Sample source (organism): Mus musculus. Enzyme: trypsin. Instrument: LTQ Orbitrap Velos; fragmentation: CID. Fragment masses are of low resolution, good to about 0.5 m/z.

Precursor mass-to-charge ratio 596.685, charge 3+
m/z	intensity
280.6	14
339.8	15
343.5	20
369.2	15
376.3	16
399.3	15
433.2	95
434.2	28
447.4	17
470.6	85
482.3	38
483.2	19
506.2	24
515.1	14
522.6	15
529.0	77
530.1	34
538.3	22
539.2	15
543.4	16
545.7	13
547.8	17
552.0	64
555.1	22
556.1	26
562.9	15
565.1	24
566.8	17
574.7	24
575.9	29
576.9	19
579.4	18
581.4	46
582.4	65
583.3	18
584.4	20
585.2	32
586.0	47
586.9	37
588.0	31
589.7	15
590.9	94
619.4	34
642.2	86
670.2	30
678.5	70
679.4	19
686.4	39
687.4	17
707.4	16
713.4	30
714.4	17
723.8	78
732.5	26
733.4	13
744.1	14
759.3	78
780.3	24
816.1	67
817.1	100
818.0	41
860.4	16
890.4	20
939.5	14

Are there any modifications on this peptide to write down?
Yes, it bears a TMT 6/10/11-plex tag on the N-terminus.

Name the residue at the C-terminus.
Arginine [R].

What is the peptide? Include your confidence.
1) (+229.16)-SSRPASLQILYAPR, 0.99

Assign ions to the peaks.
506.2 = y4, 619.4 = y5, 732.5 = y6, 860.4 = y7, 529.0 = b8^2, 585.2 = b9^2, 642.2 = b10^2, 723.8 = b11^2, 759.3 = b12^2, 543.4 = b3-NH3, 376.3 = a2, 590.9 = prec-H2O^3, 733.4 = y6 isotope